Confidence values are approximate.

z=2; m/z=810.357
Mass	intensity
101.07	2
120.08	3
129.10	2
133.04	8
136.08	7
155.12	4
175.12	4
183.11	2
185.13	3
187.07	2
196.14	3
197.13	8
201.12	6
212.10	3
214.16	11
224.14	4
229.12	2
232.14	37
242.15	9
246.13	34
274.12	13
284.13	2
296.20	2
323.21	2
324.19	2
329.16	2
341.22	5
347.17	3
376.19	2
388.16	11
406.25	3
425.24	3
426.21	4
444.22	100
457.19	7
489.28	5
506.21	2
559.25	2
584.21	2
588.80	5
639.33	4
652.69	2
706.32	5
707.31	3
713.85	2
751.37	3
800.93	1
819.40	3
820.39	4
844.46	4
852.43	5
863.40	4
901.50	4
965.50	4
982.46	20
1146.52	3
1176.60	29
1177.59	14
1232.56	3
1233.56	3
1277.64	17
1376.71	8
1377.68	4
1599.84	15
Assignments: 175.12 (y1 +R) | 232.14 (y2 +G) | 347.17 (y3 +N(+0.98)) | 444.22 (y4 +P) | 559.25 (y5 +D) | 706.32 (y6 +F) | 819.40 (y7 +I) | 982.46 (y8 +Y) | 1232.56 (y10 +SY) | 274.12 (b2 +C(+57.02)L) | 388.16 (b3 +N) | 329.16 (y3-H2O) | 426.21 (y4-H2O) | 457.19 (b4-H2O) | 133.04 (a1) | 246.13 (a2) | 120.08 (F immonium) | 136.08 (Y immonium)
Proposed sequence: C(+57.02)LNSYYIFDPN(+0.98)GR
Chance of being right: 99%
Competing matches: none
Calculated mass: 1618.7086 Da
Explained intensity: 54%
Bond coverage: 10 of 12
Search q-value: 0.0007
Source protein: MIP05510p (CG12973, Q9VP43)
Protein positions: 424-436
Organism: Drosophila melanogaster
Observed mass: 1618.699 Da

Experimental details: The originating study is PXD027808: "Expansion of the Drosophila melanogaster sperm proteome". The sample was sourced from Drosophila melanogaster. Sample conditions: strain: w1118; material: sperm from seminal vesicles; time: 7 days old; medium: cornmeal medium. Protein cleavage by trypsin. Note that the instrument was Q Exactive.